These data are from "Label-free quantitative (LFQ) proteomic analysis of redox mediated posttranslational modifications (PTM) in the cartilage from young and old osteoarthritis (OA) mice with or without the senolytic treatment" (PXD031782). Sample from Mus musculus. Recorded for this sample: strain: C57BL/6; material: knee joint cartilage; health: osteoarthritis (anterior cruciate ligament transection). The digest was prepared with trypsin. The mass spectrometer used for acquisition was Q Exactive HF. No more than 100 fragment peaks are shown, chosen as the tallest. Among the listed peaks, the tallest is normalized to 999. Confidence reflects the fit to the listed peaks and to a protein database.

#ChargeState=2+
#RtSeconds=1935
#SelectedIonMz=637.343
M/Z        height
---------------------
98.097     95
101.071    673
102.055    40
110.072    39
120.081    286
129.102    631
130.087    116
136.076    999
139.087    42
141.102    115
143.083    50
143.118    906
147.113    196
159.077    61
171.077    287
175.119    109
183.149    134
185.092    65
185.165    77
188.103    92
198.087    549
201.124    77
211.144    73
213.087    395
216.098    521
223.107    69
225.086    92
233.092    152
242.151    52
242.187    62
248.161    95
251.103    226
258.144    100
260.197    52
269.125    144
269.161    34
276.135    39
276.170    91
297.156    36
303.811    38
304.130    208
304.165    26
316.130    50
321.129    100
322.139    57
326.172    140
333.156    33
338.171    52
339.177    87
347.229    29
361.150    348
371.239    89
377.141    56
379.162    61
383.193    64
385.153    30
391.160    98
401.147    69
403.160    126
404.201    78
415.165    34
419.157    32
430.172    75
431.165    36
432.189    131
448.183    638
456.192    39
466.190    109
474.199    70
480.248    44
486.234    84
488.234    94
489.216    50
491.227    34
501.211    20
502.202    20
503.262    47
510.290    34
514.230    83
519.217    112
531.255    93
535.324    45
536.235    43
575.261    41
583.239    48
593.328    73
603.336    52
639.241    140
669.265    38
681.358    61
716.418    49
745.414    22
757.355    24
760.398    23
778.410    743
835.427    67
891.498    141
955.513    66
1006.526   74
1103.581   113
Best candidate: (cam)-LPDLPGNYVTK, 0.90
PTMs: carbamidomethylation on the N-terminus | Calculated mass: 1272.6714 Da | Intensity explained: 36% | Protein match: Pregnancy zone protein (Pzp, Q61838) | Residues the ladder does not order: G6-N7
Labelled peaks: 129.102 is y1-H2O, 130.087 is y1-NH3, 136.076 is immonium Y, 143.118 is a1, 147.113 is y1, 248.161 is y2, 269.125 is internal PGN, 326.172 is internal PDL, 347.229 is y3, 383.193 is b3, 432.189 is internal PGNY, 480.248 is internal PDLPG, 510.290 is y4, 531.255 is internal PGNYV, 593.328 is b5, 681.358 is y6, 760.398 is y7-H2O, 778.410 is y7, 891.498 is y8, 1006.526 is y9, 1103.581 is y10